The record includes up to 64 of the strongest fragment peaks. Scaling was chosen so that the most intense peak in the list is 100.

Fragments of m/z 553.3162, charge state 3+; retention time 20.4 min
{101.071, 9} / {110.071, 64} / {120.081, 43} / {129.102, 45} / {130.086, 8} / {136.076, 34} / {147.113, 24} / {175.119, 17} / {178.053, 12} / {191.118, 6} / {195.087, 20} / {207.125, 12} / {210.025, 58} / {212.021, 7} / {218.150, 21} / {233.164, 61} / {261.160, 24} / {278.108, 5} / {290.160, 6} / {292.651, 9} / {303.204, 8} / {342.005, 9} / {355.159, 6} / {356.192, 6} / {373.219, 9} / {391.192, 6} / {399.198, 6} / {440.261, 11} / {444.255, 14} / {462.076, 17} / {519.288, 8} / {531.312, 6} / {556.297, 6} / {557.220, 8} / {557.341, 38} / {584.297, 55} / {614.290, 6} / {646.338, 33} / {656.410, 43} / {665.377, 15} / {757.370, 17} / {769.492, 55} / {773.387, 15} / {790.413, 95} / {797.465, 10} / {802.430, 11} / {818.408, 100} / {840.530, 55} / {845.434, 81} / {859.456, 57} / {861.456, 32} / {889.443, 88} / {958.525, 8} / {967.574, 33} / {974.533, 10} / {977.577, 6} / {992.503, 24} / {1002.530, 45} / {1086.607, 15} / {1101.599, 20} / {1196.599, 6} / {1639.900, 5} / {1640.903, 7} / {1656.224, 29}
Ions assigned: 101.071 (immonium Q), 110.071 (immonium H), 175.119 (y1), 292.651 (b5 2+), 356.192 (y3-NH3), 373.219 (y3), 444.255 (y4), 557.341 (y5), 584.297 (b5), 656.410 (y6), 769.492 (y7), 790.413 (a7), 818.408 (b7), 840.530 (y8), 861.456 (a8), 889.443 (b8), 974.533 (a9), 1002.530 (b9), 1101.599 (b10)
Matches:
- RPMAQPHALVLAPTR (99%)
Calculated mass: 1656.9246 Da
Bonds covered: 8 of 14
Source protein: RNA helicase (ACA1_110090, L8HIH0)
Taxon: Acanthamoeba castellanii
Measured neutral mass: 1656.927 Da

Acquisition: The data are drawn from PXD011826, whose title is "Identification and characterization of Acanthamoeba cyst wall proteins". The sample is from Acanthamoeba castellanii str. Neff. Proteomic identification of cyst wall proteins of Acanthamoeba castellanii from purified mature cyst walls. Biological replicates were digested in solution or in gel with trypsin or chymotrypsin and analysed by LC-MS/MS to identify lectin families. Experimental condition: strain: Neff; material: purified mature cyst walls. The sample was digested using trypsin.